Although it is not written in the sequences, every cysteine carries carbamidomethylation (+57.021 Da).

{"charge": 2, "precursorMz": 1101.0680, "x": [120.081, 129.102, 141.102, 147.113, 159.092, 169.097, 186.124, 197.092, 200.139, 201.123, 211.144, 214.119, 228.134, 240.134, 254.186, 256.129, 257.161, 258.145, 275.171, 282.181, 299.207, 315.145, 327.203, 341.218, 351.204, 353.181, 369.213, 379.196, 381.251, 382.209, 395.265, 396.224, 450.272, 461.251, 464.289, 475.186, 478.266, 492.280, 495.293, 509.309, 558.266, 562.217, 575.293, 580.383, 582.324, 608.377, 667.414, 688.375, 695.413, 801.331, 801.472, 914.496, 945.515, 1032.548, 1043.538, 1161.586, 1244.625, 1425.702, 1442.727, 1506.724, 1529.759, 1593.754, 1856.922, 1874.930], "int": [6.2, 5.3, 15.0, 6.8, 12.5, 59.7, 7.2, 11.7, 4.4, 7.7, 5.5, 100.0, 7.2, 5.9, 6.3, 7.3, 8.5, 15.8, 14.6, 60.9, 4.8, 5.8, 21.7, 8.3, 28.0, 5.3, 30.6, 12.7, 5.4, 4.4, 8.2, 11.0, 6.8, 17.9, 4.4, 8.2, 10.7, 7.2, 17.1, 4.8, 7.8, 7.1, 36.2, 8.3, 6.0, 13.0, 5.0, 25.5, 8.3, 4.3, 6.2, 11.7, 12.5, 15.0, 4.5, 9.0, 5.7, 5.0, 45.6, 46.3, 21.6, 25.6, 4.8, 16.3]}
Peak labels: 129.10 y1-H2O, 141.10 internal PA-CO, 147.11 y1, 159.09 imm. W, 169.10 internal PA, 186.12 a2, 197.09 b2-NH3, 200.14 internal NL-CO, 201.12 internal LS, 211.14 internal LP, 214.12 b2, 228.13 internal NL, 257.16 y2-H2O, 258.15 y2-NH3, 275.17 y2, 282.18 internal LPA, 299.21 a3, 315.15 internal WQ, 327.20 b3, 341.22 internal IIN, 369.21 internal PALS, 395.27 internal LPAL, 396.22 internal NLPA, 461.25 y3, 475.19 internal PTM[Oxidation]E, 478.27 b5-NH3, 495.29 b5, 558.27 y4-NH3, 562.22 internal PTM[Oxidation]ES, 575.29 y4, 580.38 a6, 608.38 b6, 667.41 a7, 688.38 y5, 695.41 b7, 945.52 y8, 1032.55 y9, 1161.59 y10, 1244.63 y11-CH4SO, 1442.73 y13-CH4SO, 1506.72 y13, 1529.76 y14-CH4SO, 1593.75 y14, 1856.92 y17-H2O, 1874.93 y17
Candidate peptides:
1. VNLPALSPTM[Oxidation]ESGSIINWQK, 99%
Molecular formula: C97H157N25O31S
Theoretical neutral mass: 2200.1198 Da
Share of listed intensity explained: 85%
Bonds covered: 13 of 19
Stretches of unproven order: V1-N2, P4-A5, P8-M10, G13-I15

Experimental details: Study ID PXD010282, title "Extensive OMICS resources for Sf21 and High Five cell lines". Species in the dataset: Spodoptera frugiperda and Trichoplusia ni. Recorded for this sample: strain: Sf21; material: cells; extract: tryptic peptides, high pH reversed-phase prefractionated; method: MaxQuant Andromeda peak list, HCD FTMS. Cleavage enzyme: trypsin. These are deconvoluted peaks, so an ion of higher charge, the precursor included, can appear at its 1+ m/z.